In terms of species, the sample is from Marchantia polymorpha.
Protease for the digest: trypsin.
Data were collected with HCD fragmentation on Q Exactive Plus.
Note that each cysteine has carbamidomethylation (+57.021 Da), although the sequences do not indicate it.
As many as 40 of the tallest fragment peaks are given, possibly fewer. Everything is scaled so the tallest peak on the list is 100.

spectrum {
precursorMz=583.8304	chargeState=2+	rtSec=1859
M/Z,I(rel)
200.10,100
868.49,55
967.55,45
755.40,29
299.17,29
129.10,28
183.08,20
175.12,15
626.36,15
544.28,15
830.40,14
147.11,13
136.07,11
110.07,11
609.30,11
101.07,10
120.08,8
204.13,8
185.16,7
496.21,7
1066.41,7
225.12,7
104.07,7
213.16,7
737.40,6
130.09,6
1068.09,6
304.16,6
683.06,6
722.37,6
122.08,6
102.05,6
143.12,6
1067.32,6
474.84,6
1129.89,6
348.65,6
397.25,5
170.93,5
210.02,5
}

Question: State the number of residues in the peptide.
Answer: 11 residues in total.

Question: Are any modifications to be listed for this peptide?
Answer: None to report.

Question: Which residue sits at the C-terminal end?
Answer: Lysine, symbol K.

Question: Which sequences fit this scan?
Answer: AQVIETGAHIK
Posterior probability: 99%

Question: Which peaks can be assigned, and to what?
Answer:
imm(Q)	101.07
imm(E)	102.05
imm(H)	110.07
y1-H2O	129.10
y1-NH3	130.09
y1	147.11
b2-NH3	183.08
internal VI-CO	185.16
b2	200.10
internal VI	213.16
b3	299.17
y3	397.25
y6	626.36
y7	755.40
y8	868.49
y9	967.55

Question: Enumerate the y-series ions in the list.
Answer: y1, y3, y6, y7, y8 and y9.

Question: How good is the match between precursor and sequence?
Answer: Expected m/z 583.8300; deviation +0.6 ppm.

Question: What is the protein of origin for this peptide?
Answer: Uncharacterized protein (AXG93_1154s1460, A0A176WTT7), residues 624 to 634; it is shared, with other genes numbering 1.